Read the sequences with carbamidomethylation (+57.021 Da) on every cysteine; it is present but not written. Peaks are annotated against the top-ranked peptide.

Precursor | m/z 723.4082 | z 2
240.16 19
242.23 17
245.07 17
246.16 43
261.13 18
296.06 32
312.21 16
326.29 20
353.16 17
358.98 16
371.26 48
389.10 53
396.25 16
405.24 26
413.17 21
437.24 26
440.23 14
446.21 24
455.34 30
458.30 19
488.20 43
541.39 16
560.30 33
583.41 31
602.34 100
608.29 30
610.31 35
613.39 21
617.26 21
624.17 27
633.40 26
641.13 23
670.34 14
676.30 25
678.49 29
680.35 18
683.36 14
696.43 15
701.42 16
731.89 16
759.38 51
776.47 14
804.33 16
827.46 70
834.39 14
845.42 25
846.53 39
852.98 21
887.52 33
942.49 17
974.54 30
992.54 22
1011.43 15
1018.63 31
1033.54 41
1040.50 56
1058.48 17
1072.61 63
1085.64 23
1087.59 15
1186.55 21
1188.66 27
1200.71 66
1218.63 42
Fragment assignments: y2 = 246.16; b2 = 261.13; b4-H2O = 413.17; b5 = 488.20; b6-H2O = 541.39; b7-NH3 = 670.34; y7 = 759.38; y8 = 887.52; y11 = 1072.61; b11 = 1085.64; b12 = 1200.71
Best match: LFLGGAKPTAEDVK
Chance of being right: 0.98
Alternatives: none in contention
Chemical formula: C66H108N16O20
Calculated mass: 1444.7926 Da
Mass error: +6.4 ppm
Matched intensity: 22%
Backbone bonds with an ion: 7 of 13
Observed mass: 1444.802 Da

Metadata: Taxonomy: Leishmania donovani. Protease used: trypsin. The mass spectrometer was LTQ Orbitrap Velos. The fragment scans are low resolution (about ±0.5 m/z).